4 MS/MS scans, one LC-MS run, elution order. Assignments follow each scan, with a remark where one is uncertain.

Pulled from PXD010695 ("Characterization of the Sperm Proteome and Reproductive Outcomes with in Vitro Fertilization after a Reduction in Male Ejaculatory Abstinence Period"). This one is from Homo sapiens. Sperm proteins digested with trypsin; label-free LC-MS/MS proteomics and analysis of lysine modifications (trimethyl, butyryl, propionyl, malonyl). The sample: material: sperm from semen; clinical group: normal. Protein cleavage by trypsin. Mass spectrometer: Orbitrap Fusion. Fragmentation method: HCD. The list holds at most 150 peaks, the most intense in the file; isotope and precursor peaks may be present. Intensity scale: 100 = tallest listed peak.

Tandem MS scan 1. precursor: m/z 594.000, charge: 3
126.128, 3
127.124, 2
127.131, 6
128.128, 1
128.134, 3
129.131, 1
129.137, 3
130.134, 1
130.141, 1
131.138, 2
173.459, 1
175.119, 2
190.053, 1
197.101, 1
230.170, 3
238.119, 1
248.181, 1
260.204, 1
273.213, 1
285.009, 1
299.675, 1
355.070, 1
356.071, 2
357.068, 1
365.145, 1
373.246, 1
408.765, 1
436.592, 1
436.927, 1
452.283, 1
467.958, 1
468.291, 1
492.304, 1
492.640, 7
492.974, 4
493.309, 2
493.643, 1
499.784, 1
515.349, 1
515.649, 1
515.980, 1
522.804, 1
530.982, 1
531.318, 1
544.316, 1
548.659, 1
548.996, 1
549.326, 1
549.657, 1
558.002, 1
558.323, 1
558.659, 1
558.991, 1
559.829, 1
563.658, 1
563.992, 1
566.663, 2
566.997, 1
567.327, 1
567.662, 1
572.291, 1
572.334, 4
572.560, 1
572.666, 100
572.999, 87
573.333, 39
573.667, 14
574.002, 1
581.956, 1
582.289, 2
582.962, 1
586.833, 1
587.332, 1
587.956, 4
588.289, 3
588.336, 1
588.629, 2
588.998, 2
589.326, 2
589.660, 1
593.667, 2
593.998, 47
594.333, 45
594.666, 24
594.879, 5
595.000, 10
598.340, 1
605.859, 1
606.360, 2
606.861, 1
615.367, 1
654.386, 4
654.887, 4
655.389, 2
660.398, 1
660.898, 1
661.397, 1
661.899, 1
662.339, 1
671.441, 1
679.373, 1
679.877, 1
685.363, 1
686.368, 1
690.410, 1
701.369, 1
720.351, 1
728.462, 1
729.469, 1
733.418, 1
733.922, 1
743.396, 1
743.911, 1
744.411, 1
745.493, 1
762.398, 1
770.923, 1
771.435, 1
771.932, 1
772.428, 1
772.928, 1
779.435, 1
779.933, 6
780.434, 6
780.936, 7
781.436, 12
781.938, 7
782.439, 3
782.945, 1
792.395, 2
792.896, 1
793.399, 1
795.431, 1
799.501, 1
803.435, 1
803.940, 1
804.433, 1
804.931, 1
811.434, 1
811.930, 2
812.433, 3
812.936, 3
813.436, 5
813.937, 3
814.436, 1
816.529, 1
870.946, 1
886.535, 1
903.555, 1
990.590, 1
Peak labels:
| m/z | ion |
|---|---|
| 572.666 | precursor-CH4SO^3+ |
| 572.999 | precursor-CH4SO^3+ M+1 |
| 593.998 | precursor^3+ |
| 594.333 | precursor^3+ M+1 |
| 573.333 | precursor-CH4SO^3+ M+2 |
| 594.666 | precursor^3+ M+2 |
| 573.667 | precursor-CH4SO^3+ M+3 |
| 595.000 | precursor^3+ M+3 |
| 492.640 | y10^3+ |
| 127.131 | reporter |
| 492.974 | y10^3+ M+1 |
| 129.137 | reporter |
| 128.134 | reporter |
| 126.128 | reporter |
| 230.170 | tag ion |
| 127.124 | reporter |
| 175.119 | y1 |
| 493.309 | y10^3+ M+2 |
| 131.138 | reporter |
| 130.141 | reporter |
| 128.128 | reporter |
| 728.462 | y5-NH3 |
| 129.131 | reporter |
| 530.982 | y11^3+ |
| 190.053 | b1 |
| 598.340 | b3-CH4SO |
| 662.339 | b3 |
| 531.318 | y11^3+ M+1 |
| 799.501 | y6-NH3 |
| 130.134 | reporter |
| 408.765 | y6^2+ |
| 803.940 | b11^2+ M+1 |
| 493.643 | y10^3+ M+3 |
| 559.829 | y9^2+ |
| 452.283 | y7^2+ |
| 990.590 | y8 |
| 803.435 | b11^2+ |
| 903.555 | y7 |
| 816.529 | y6 |
| 515.349 | y2-NH3 |
| 745.493 | y5 |
| 886.535 | y7-NH3 |
| 729.469 | y5-NH3 M+1 |
| 671.441 | y4-NH3 |
| 373.246 | y5^2+ |
ID: (+42.01)-M(+15.99)DK(+229.16)QSSAGGVK(+229.16)R
P(correct): 60%
Alternative assignments: another sequence or form [40%]

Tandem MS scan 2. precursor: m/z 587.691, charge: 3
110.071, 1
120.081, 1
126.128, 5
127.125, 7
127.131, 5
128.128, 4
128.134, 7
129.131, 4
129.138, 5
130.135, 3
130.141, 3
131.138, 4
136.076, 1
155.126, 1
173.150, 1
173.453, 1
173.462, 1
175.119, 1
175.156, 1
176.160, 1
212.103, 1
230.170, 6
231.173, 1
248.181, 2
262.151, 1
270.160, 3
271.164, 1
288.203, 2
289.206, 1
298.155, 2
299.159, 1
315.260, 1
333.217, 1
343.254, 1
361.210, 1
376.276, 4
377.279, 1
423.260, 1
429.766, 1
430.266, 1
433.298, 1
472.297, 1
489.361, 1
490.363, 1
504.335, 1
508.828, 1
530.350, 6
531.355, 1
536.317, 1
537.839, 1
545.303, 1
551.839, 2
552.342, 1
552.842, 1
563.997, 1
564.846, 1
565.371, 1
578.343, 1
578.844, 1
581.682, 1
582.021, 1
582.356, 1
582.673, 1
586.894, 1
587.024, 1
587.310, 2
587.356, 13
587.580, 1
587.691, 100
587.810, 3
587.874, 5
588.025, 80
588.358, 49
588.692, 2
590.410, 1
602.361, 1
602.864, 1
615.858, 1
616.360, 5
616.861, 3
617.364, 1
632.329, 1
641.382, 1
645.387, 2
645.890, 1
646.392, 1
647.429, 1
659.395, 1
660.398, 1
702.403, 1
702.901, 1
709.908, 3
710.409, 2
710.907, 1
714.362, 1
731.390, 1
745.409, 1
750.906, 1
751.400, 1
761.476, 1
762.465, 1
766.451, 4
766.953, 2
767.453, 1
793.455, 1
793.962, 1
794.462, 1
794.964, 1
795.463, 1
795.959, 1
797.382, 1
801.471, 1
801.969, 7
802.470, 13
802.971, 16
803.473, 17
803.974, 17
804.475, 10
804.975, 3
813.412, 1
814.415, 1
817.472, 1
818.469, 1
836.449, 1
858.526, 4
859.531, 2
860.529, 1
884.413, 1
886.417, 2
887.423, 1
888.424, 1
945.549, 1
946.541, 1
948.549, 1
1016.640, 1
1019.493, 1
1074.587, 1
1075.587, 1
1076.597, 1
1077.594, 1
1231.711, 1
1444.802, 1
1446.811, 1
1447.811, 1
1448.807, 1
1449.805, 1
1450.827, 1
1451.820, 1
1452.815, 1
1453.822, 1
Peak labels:
| m/z | ion |
|---|---|
| 587.691 | precursor^3+ |
| 588.025 | precursor^3+ M+1 |
| 588.358 | precursor^3+ M+2 |
| 128.134 | reporter |
| 127.125 | reporter |
| 530.350 | y3 |
| 230.170 | tag ion |
| 126.128 | reporter |
| 616.360 | b6^2+ |
| 129.138 | reporter |
| 127.131 | reporter |
| 131.138 | reporter |
| 129.131 | reporter |
| 128.128 | reporter |
| 376.276 | y1 |
| 130.135 | reporter |
| 130.141 | reporter |
| 616.861 | b6^2+ M+1 |
| 709.908 | y8^2+ |
| 588.692 | precursor^3+ M+3 |
| 710.409 | y8^2+ M+1 |
| 645.387 | y7^2+ |
| 551.839 | b5^2+ |
| 531.355 | y3 M+1 |
| 472.297 | b2 |
| 645.890 | y7^2+ M+1 |
| 617.364 | b6^2+ M+2 |
| 343.254 | b1 |
| 659.395 | y4 |
| 508.828 | y5^2+ |
| 552.342 | b5^2+ M+1 |
| 315.260 | a1 |
| 582.021 | precursor-H2O^3+ M+1 |
| 632.329 | b3 |
| 565.371 | y6^2+ |
| 660.398 | y4 M+1 |
| 641.382 | y4-H2O |
| 377.279 | y1 M+1 |
| 745.409 | b4 |
| 581.682 | precursor-H2O^3+ |
| 646.392 | y7^2+ M+2 |
| 710.907 | y8^2+ M+2 |
| 582.356 | precursor-H2O^3+ M+2 |
| 552.842 | b5^2+ M+2 |
| 231.173 | tag ion M+1 |
| 1231.711 | b6 |
| 433.298 | y2 |
ID: (+229.16)-LEC(+57.02)LK(+229.16)EPGK(+229.16)
P(correct): 99%
PTMs: a TMT 6/10/11-plex tag on the N-terminus, carbamidomethylation on C3, a TMT 6/10/11-plex tag on K5 and a TMT 6/10/11-plex tag on K9; Calculated mass: 1760.0475 Da; Taxon: Homo sapiens

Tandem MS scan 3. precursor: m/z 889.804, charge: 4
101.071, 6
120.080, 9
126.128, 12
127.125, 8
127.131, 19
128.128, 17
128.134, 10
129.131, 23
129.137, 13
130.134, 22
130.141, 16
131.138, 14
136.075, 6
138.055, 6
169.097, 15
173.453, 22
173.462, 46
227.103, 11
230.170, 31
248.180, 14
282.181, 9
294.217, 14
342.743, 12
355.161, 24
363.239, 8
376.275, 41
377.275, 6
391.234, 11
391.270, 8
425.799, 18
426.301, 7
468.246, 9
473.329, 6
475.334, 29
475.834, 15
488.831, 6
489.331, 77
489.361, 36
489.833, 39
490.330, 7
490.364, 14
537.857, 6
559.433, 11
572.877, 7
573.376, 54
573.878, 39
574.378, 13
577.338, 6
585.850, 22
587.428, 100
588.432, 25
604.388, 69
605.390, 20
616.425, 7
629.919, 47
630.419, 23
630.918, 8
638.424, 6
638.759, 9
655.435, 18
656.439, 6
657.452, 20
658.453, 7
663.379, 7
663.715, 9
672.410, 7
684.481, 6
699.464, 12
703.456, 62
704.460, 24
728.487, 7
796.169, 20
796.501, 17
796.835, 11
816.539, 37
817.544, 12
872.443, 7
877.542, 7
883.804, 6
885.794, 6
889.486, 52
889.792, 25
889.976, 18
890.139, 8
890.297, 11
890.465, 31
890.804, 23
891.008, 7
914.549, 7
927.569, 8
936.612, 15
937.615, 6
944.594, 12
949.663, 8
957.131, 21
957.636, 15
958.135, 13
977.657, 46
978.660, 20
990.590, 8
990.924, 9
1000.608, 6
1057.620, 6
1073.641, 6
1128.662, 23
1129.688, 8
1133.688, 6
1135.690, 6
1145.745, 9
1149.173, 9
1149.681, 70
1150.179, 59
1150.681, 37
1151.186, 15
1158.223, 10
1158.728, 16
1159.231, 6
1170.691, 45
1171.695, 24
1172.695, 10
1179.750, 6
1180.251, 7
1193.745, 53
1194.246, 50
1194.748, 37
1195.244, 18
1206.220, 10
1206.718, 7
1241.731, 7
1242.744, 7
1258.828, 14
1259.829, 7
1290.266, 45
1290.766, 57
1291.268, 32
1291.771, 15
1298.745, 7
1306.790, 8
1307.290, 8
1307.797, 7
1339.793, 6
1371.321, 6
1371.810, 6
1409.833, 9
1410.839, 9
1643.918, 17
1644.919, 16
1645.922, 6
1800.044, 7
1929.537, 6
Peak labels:
| m/z | ion |
|---|---|
| 587.428 | b1 |
| 489.331 | b5^2+ |
| 1149.681 | y17^2+ |
| 604.388 | y3 |
| 703.456 | y4 |
| 1150.179 | y17^2+ M+1 |
| 1290.766 | y20^2+ M+1 |
| 573.376 | b7^2+ |
| 1193.745 | b17^2+ |
| 1194.246 | b17^2+ M+1 |
| 629.919 | b8^2+ |
| 977.657 | b5 |
| 1170.691 | y8 |
| 1290.266 | y20^2+ |
| 376.275 | y1 |
| 489.833 | b5^2+ M+1 |
| 573.878 | b7^2+ M+1 |
| 1150.681 | y17^2+ M+2 |
| 1194.748 | b17^2+ M+2 |
| 816.539 | y5 |
| 489.361 | y2 |
| 1291.268 | y20^2+ M+2 |
| 230.170 | tag ion |
| 588.432 | b1 M+1 |
| 889.792 | precursor^4+ |
| 355.161 | int. PEQ |
| 704.460 | y4 M+1 |
| 1171.695 | y8 M+1 |
| 630.419 | b8^2+ M+1 |
| 129.131 | reporter |
| 585.850 | y8^2+ |
| 130.134 | reporter |
| 957.131 | b12^2+ |
| 796.169 | b17^3+ |
| 605.390 | y3 M+1 |
| 978.660 | b5 M+1 |
| 127.131 | reporter |
| 1195.244 | b17^2+ M+3 |
| 655.435 | int. LPSK(+229.16) |
| 796.501 | b17^3+ M+1 |
| 128.128 | reporter |
| 1643.918 | y13 |
| 1644.919 | y13 M+1 |
| 1158.728 | b16^2+ M+1 |
| 130.141 | reporter |
| 169.097 | int. PA |
| 1291.771 | y20^2+ M+3 |
| 957.636 | b12^2+ M+1 |
| 1151.186 | y17^2+ M+3 |
| 1258.828 | b8 |
| 294.217 | b1^2+ |
| 131.138 | reporter |
| 490.364 | y2 M+1 |
| 958.135 | b12^2+ M+2 |
| 574.378 | b7^2+ M+2 |
| 129.137 | reporter |
| 817.544 | y5 M+1 |
| 342.743 | b2^2+ |
| 126.128 | reporter |
| 944.594 | y6 |
| 391.234 | int. PPPV |
| 227.103 | int. PE |
| 559.433 | a1 |
| 796.835 | b17^3+ M+2 |
| 128.134 | reporter |
| 1206.220 | y18^2+ |
| 1158.223 | b16^2+ |
| 1172.695 | y8 M+2 |
| 468.246 | int. PEQL |
| 1145.745 | b7 |
| 120.080 | imm F |
| 282.181 | int. PAL |
| 638.759 | b12^3+ M+1 |
| 990.924 | y24^3+ M+1 |
| 630.918 | b8^2+ M+2 |
| 990.590 | y24^3+ |
| 127.125 | reporter |
| 391.270 | b3^2+ |
| 927.569 | y6-NH3 |
| 1307.290 | b19^2+ M+1 |
| 949.663 | a5 |
| 1306.790 | b19^2+ |
| 1206.718 | y18^2+ M+1 |
| 1242.744 | y9 M+1 |
| 490.330 | b5^2+ M+2 |
| 1241.731 | y9 |
| 1259.829 | b8 M+1 |
| 1307.797 | b19^2+ M+2 |
| 1298.745 | y10 |
| 656.439 | int. LPSK(+229.16) M+1 |
| 577.338 | y8-NH3^2+ |
| 1073.641 | y7 |
| 377.275 | y1 M+1 |
| 101.071 | imm Q |
| 638.424 | b12^3+ |
| 1339.793 | y21^2+ |
| 537.857 | b6^2+ |
| 684.481 | b2 |
| 1159.231 | b16^2+ M+2 |
| 1645.922 | y13 M+2 |
ID: (+229.16)-K(+229.16)PPPVPALPSK(+229.16)LPTFGAPEQLVDLK(+229.16)
P(correct): 90%
PTMs: a TMT 6/10/11-plex tag on the N-terminus, a TMT 6/10/11-plex tag on K1, a TMT 6/10/11-plex tag on K11 and a TMT 6/10/11-plex tag on K25; Calculated mass: 3555.1615 Da; Taxon: Homo sapiens

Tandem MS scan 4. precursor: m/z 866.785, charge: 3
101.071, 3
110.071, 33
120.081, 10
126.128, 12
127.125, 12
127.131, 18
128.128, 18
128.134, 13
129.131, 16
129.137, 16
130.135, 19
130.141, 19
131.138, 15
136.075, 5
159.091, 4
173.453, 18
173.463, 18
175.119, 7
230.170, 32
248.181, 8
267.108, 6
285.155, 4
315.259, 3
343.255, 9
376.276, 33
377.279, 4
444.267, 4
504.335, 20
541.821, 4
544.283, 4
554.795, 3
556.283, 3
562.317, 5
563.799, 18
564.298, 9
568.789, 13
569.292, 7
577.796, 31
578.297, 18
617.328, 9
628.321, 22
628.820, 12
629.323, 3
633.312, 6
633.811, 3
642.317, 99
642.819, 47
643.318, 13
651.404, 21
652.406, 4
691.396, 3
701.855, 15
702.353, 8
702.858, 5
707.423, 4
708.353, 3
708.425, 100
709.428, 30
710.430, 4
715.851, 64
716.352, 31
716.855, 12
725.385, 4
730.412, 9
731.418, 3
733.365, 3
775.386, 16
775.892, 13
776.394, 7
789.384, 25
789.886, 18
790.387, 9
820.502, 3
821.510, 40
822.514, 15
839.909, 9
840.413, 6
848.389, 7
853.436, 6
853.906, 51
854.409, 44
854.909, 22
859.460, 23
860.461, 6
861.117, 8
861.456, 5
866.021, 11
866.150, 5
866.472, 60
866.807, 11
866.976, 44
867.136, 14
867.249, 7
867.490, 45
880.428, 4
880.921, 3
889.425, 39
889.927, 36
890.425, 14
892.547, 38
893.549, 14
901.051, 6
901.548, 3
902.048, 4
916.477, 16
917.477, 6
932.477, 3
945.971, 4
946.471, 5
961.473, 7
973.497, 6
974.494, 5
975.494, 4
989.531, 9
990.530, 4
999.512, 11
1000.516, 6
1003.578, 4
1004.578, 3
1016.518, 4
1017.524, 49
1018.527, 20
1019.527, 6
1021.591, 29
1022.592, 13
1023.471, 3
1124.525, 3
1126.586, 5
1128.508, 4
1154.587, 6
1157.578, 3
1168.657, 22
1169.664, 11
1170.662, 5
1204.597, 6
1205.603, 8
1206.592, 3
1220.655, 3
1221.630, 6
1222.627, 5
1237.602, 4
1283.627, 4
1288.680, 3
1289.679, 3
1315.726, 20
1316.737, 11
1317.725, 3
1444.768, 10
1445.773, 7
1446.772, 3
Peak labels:
| m/z | ion |
|---|---|
| 708.425 | y4 |
| 642.317 | b9^2+ |
| 715.851 | b10^2+ |
| 853.906 | b12^2+ |
| 1017.524 | b7 |
| 642.819 | b9^2+ M+1 |
| 854.409 | b12^2+ M+1 |
| 821.510 | y5 |
| 889.425 | b13^2+ |
| 892.547 | y6 |
| 889.927 | b13^2+ M+1 |
| 110.071 | imm H |
| 376.276 | y1 |
| 230.170 | tag ion |
| 716.352 | b10^2+ M+1 |
| 577.796 | b8^2+ |
| 709.428 | y4 M+1 |
| 1021.591 | y7 |
| 789.384 | b11^2+ |
| 859.460 | b5 |
| 1168.657 | y8 |
| 854.909 | b12^2+ M+2 |
| 651.404 | y3 |
| 1018.527 | b7 M+1 |
| 504.335 | y2 |
| 1315.726 | y9 |
| 130.135 | reporter |
| 130.141 | reporter |
| 127.131 | reporter |
| 789.886 | b11^2+ M+1 |
| 578.297 | b8^2+ M+1 |
| 128.128 | reporter |
| 129.131 | reporter |
| 129.137 | reporter |
| 916.477 | b6 |
| 822.514 | y5 M+1 |
| 131.138 | reporter |
| 890.425 | b13^2+ M+2 |
| 893.549 | y6 M+1 |
| 128.134 | reporter |
| 643.318 | b9^2+ M+2 |
| 1022.592 | y7 M+1 |
| 568.789 | b8-H2O^2+ |
| 127.125 | reporter |
| 716.855 | b10^2+ M+2 |
| 126.128 | reporter |
| 1316.737 | y9 M+1 |
| 1169.664 | y8 M+1 |
| 999.512 | b7-H2O |
| 1444.768 | y10 |
| 120.081 | imm F |
| 989.531 | a7 |
| 730.412 | b4 |
| 617.328 | b3 |
| 790.387 | b11^2+ M+2 |
| 343.255 | b1 |
| 861.117 | precursor-NH3^3+ |
| 569.292 | b8-H2O^2+ M+1 |
| 1445.773 | y10 M+1 |
| 1154.587 | b8 |
| 1000.516 | b7-H2O M+1 |
| 267.108 | int. HE |
| 860.461 | b5 M+1 |
| 1019.527 | b7 M+2 |
| 633.312 | b9-H2O^2+ |
| 917.477 | b6 M+1 |
| 861.456 | precursor-NH3^3+ M+1 |
| 1170.662 | y8 M+2 |
| 1126.586 | a8 |
| 946.471 | b14^2+ M+1 |
| 710.430 | y4 M+2 |
| 945.971 | b14^2+ |
| 1283.627 | b9 |
| 1003.578 | y7-H2O |
| 880.428 | b13-H2O^2+ |
| 990.530 | a7 M+1 |
| 377.279 | y1 M+1 |
| 652.406 | y3 M+1 |
| 101.071 | imm Q |
| 1446.772 | y10 M+2 |
| 731.418 | b4 M+1 |
| 1004.578 | y7-H2O M+1 |
| 315.259 | a1 |
| 633.811 | b9-H2O^2+ M+1 |
| 691.396 | y4-NH3 |
ID: (+229.16)-INC(+57.02)LEGTHEFFEAIGFQK(+229.16)
P(correct): 99%
PTMs: a TMT 6/10/11-plex tag on the N-terminus, carbamidomethylation on C3 and a TMT 6/10/11-plex tag on K18; Calculated mass: 2597.3354 Da; Taxon: Homo sapiens
Probable second peptide in the scan: (+229.16)-GQFYQC(+57.02)DLDGNLLDSWEGVR, charge 3, m/z 867.75; its peaks: y1 175.119, b3 562.317, b4 725.385, y6 733.365, y7 848.389, b5 853.436, y8 961.473